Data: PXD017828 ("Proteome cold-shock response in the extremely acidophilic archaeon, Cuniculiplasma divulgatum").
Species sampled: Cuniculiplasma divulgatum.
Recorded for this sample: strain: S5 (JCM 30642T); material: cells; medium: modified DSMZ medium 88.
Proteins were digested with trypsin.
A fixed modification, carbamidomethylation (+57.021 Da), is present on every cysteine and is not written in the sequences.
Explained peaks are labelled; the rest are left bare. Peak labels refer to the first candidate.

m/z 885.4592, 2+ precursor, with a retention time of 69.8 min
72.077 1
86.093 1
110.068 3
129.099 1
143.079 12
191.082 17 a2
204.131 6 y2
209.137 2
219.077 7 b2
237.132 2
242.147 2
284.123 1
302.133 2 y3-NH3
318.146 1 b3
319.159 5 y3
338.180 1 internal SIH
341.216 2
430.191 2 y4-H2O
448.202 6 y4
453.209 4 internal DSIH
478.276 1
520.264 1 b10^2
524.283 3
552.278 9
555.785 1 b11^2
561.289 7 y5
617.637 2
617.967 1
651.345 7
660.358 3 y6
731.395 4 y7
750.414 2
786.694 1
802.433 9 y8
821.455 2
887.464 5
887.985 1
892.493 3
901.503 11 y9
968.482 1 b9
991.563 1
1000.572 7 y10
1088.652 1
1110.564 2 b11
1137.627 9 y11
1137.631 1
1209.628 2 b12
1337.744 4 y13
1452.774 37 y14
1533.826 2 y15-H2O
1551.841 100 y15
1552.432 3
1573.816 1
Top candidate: SMVDSIHVVAAVIEDGK, almost certain
PTMs: none; Formula: C76H128N20O26S; Monoisotopic mass: 1768.9029 Da; Precursor mass error: +0.5 ppm; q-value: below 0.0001; Stretches of unproven order: S1-M2, S5-I6, G16-K17